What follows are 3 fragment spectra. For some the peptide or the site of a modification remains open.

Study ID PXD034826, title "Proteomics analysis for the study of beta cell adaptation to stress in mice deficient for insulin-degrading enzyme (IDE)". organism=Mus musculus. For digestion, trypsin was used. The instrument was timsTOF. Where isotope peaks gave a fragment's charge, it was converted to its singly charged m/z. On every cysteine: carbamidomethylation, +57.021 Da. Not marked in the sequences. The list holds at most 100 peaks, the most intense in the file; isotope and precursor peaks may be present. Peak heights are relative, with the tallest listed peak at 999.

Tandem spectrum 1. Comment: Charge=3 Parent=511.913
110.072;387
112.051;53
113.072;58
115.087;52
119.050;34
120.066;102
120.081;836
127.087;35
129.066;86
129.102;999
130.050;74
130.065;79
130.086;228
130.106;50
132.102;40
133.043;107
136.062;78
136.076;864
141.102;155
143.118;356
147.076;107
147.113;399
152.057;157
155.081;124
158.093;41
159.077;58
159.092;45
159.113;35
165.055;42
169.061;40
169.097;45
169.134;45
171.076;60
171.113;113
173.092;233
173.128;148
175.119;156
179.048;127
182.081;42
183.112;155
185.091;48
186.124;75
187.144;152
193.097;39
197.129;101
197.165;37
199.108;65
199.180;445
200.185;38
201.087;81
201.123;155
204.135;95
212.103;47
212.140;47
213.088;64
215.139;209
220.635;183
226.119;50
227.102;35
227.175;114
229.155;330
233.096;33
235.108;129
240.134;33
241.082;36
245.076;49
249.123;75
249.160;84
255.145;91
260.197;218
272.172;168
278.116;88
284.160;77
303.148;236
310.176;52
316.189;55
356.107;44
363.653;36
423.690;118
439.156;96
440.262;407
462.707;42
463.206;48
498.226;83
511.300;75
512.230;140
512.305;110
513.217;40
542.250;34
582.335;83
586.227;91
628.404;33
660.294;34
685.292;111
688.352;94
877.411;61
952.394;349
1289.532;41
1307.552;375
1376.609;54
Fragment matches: 158.093: y1-NH3, 175.119: y1, 199.180: a2, 200.185: a2 13C, 220.635: y4 2+, 227.175: b2, 240.134: int(AAP), 255.145: y2-NH3, 272.172: y2, 423.690: y8 2+, 440.262: y4, 582.335: y6, 688.352: b7, 952.394: b9, 1289.532: y13-H2O, 1307.552: y13
Ranking: {"ILTGSSEPEAAPAPR plus a calcium ion in place of two protons (+37.947 Da), site not determined": 0.40}

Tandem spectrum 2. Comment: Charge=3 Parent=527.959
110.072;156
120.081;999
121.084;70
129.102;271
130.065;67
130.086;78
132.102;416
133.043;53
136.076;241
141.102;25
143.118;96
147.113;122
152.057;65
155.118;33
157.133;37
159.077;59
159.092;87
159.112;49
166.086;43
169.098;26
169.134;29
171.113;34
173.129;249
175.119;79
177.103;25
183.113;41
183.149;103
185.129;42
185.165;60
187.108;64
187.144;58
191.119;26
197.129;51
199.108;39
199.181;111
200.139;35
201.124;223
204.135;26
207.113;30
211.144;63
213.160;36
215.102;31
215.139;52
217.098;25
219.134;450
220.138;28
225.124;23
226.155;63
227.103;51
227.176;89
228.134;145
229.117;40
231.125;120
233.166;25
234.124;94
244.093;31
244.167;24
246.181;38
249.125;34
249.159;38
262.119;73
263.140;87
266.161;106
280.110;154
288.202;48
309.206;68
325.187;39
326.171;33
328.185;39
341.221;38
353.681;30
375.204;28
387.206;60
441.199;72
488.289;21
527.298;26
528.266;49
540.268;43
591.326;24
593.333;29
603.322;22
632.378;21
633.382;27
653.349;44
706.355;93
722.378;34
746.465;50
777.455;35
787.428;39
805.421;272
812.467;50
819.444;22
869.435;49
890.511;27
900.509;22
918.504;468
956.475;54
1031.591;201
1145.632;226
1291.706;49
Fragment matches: 110.072: imm. H, 120.081: imm. F, 121.084: imm. F 13C, 132.102: y1, 159.077: int(AS), 185.165: int(VL-CO), 187.108: int(VD-CO), 199.108: int(PE-CO), 199.181: int(LI-CO), 200.139: int(IN-CO), 201.124: y2-H2O, 213.160: int(VL), 215.102: int(VD), 219.134: y2, 220.138: y2 13C, 227.103: int(PE), 227.176: int(LI), 228.134: int(IN), 229.117: int(EV), 234.124: int(NF-CO), 262.119: int(NF), 266.161: b2, 326.171: int(PEV), 328.185: int(DVL), 341.221: int(LIN), 353.681: b6 2+, 375.204: int(INF), 441.199: int(PEVD), 488.289: int(LINF), 540.268: int(PEVDV), 591.326: b5, 653.349: int(PEVDVL), 706.355: b6, 777.455: y7, 805.421: b7, 890.511: a8, 918.504: b8, 1031.591: b9, 1145.632: b10
Ranking: {"KHPEVDVLINFASL": 0.99}

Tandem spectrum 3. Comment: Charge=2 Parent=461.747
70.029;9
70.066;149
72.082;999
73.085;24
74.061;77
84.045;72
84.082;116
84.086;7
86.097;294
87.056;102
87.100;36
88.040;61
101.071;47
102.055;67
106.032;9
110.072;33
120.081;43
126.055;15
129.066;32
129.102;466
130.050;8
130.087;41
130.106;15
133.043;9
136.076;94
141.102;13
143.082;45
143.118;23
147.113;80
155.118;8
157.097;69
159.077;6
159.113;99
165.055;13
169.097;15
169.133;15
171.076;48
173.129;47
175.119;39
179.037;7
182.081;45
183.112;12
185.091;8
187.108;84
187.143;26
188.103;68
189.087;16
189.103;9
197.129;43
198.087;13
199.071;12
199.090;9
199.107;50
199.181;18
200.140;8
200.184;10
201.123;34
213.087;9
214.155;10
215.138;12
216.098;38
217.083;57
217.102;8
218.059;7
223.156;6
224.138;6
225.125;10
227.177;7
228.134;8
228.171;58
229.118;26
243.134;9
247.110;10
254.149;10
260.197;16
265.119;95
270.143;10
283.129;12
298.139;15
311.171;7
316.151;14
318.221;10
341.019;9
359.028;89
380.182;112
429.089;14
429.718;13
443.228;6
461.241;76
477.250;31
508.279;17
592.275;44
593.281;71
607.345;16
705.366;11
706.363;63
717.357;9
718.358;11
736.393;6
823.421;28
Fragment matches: 70.066: imm. P, 72.082: imm. V, 73.085: imm. V 13C, 74.061: imm. T, 84.045: imm. E-H2O, 84.082: imm. K-NH3, 102.055: imm. E, 136.076: imm. Y, 159.113: a2, 169.097: b2-H2O, 182.081: y1, 187.108: b2, 265.119: y2-H2O, 283.129: y2, 298.139: b3-H2O, 316.151: b3, 380.182: y3, 508.279: y4, 607.345: y5, 736.393: y6, 823.421: y7
Ranking: {"VSEVKPTY": 0.95}